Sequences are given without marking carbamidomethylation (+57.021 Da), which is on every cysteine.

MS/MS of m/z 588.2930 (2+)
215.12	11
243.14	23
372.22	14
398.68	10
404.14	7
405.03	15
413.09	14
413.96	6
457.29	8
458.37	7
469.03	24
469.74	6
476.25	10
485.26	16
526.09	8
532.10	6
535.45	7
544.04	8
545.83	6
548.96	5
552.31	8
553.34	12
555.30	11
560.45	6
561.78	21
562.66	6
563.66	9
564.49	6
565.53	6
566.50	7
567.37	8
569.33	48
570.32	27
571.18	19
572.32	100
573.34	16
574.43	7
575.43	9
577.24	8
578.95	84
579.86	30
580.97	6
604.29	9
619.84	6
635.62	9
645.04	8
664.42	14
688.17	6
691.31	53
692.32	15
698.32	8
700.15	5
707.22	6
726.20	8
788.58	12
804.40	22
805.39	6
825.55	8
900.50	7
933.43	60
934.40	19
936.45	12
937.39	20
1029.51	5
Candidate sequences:
1. LEEISQAEEK (very strong, 99%)
Modified residues: none
Formula: C49H82N12O21
Calculated monoisotopic mass: 1174.5717 Da
Precursor neutral mass: 1174.571 Da
Residues the ladder does not order: L1-E2, A7-E8
Fragment assignments: a2+ 215.12; b2+ 243.14; b3+ 372.22; a4+ 457.29; y4+ 476.25; b4+ 485.26; b5+ 572.32; b5+ iso1 573.34; precursor-H2O++ 578.95; y5+ 604.29; y6+ 691.31; y6+ iso1 692.32; y7+ 804.40; y7+ iso1 805.39; b8+ 900.50; y8+ 933.43; y8+ iso1 934.40; b9+ 1029.51

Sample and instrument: The biological source of the sample is Magallana gigas. Conditions of this sample: material: gill mitochondria; extract: phosphoprotein-enriched mitochondrial proteins. The protease here was trypsin. Expect fragment mass errors of up to 0.5 m/z.